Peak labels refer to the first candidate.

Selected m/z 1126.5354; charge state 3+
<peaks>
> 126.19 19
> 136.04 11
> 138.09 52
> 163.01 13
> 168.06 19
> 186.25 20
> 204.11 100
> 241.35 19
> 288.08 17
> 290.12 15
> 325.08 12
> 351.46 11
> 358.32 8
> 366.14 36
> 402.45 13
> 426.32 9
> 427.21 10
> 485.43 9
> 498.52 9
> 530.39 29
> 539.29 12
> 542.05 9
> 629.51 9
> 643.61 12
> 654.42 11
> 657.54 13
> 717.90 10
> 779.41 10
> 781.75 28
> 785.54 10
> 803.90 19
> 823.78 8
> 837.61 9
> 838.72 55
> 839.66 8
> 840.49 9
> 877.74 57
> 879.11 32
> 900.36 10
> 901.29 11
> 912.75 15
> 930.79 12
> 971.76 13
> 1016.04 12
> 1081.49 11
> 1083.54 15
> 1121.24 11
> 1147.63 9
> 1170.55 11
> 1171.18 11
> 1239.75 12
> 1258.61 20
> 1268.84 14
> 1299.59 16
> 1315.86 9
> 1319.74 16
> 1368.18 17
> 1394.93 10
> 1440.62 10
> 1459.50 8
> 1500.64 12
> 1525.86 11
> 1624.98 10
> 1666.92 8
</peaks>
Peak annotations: 402.45 [y4], 530.39 [y5 +Q], 643.61 [y6 +I], 1170.55 [y11], 900.36 [y18++], 629.51 [y19+++ +S], 1299.59 [y26++], 1440.62 [y29++ +PAD], 1666.92 [b16], 1368.18 [b27++], 912.75 [b27+++], 366.14 [b3-NH3], 1258.61 [b12-H2O]
Match: LLRDPADASEAHESSSRGEAGAPGEEDIQGPTK 0.90
Formula: C138H221N43O56; Calculated mass: 3376.5767 Da; Precursor error: +2.3 ppm; Share of listed intensity explained: 19%; Backbone bonds with an ion: 9 of 32; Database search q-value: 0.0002; Protein: Secretogranin-1 (CHGB, P05060); Taxon: Homo sapiens; Neutral mass: 3376.584 Da; Order taken from the database: L1-D4, P5-D7, A8-S14, R17-A22, P23-D27, G30-K33

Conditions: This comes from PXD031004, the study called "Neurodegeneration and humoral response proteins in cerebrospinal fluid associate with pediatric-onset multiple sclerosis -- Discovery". Species sampled: Homo sapiens. Experimental condition: material: cerebrospinal fluid; time: first demyelinating attack. The protein sample was treated with trypsin for digestion. Spectra from Orbitrap Fusion. Fragment m/z values are accurate only to about 0.5.